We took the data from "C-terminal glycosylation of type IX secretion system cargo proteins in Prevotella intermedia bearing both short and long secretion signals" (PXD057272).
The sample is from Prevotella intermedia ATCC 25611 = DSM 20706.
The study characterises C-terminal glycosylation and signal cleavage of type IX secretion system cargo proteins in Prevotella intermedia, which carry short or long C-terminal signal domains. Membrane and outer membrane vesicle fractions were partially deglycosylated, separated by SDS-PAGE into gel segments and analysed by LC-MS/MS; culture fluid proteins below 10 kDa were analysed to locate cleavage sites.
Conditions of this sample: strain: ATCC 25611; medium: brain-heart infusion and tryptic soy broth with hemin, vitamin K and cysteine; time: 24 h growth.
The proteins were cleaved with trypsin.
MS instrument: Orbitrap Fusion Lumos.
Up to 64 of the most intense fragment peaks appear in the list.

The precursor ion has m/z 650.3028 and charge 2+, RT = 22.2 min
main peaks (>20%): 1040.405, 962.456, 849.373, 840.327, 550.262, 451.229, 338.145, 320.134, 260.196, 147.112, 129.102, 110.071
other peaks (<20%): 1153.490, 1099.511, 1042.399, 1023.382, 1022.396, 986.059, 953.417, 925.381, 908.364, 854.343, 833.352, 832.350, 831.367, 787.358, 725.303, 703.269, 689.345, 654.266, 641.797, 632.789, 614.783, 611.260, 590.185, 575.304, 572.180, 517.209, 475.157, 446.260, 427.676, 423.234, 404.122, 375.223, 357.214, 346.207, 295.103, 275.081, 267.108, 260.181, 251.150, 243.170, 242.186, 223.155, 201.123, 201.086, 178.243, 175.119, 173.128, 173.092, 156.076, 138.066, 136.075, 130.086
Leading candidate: AEHIC(cam)NEADLK
Probability: 0.99
Runners-up: none
Molecular formula: C53H86N16O20S | Calculated mass: 1298.5925 Da | Error: -1.1 ppm | Intensity explained: 85% | Backbone bonds with an ion: 10 of 10 | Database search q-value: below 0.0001
Matched peaks:
338.145 → b3
260.196 → y2
550.262 → y9++
849.373 → y7
147.112 → y1
1040.405 → b9
962.456 → y8
110.071 → imm(H)
129.102 → y1-H2O
320.134 → b3-H2O
451.229 → b4
130.086 → y1-NH3
251.150 → int. HI
223.155 → int. HI-CO
423.234 → a4
854.343 → b7
375.223 → y3
689.345 → y6
725.303 → b6
611.260 → b5
446.260 → y4
925.381 → b8
1099.511 → y9
173.092 → a2
267.108 → int. EH
242.186 → y2-H2O
614.783 → y10++
1023.382 → b9-NH3
1153.490 → b10
831.367 → y7-H2O
404.122 → int. C(cam)NE
427.676 → b7++
357.214 → y3-H2O
275.081 → int. C(cam)N
575.304 → y5
832.350 → y7-NH3
243.170 → y2-NH3
475.157 → int. C(cam)NEA
1022.396 → b9-H2O
201.086 → b2
517.209 → int. IC(cam)NE